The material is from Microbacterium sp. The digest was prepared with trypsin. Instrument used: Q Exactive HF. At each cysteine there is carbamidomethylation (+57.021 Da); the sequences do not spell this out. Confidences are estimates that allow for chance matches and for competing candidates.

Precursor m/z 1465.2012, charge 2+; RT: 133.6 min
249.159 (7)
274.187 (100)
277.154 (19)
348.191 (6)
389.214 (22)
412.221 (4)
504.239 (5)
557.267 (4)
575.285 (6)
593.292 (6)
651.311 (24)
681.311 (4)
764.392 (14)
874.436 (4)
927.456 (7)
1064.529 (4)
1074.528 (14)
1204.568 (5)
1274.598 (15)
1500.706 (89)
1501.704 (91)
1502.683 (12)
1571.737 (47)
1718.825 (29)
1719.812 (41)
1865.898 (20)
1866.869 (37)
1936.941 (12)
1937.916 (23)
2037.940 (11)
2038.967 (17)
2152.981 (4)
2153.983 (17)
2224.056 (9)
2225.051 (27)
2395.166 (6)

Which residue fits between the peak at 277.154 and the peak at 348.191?
A gap of 71.037 fits alanine (A), residue mass 71.037.

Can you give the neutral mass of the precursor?
The neutral mass is 2928.388 Da, from (m/z − 1.00728) × 2.

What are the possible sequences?
YLASTGIADTAFFAPEAEFYIFDDVR - 99%

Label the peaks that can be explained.
y(2) +VR at 274.187, y(3) +D at 389.214, y(4) +D at 504.239, y(5) +F at 651.311, y(6) +I at 764.392, y(7) +Y at 927.456, y(8) +F at 1074.528, y(10) +AE at 1274.598, y(12) +PE at 1500.706, y(13) +A at 1571.737, y(14) +F at 1718.825, y(15) +F at 1865.898, y(16) +A at 1936.941, y(17) +T at 2037.940, y(18) +D at 2152.981, y(19) +A at 2224.056, b(2) +YL at 277.154, b(3) +A at 348.191, b(6) +STG at 593.292, b(11) at 1064.529, b(6)-H2O at 575.285, b(9)-H2O at 874.436, a(2) at 249.159, y(12) M+1 at 1501.704

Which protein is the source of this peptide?
Glutamine synthetase (glnA, A0A2T7W6B0, Microbacterium testaceum), residues 117 to 142 (not unique: other genes encoding it, 3).

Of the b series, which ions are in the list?
b2, b3, b6 and b11.

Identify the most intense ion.
m/z 274.187 = y(2); the last 2 residues (VR), charge 1+.

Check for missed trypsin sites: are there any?
None.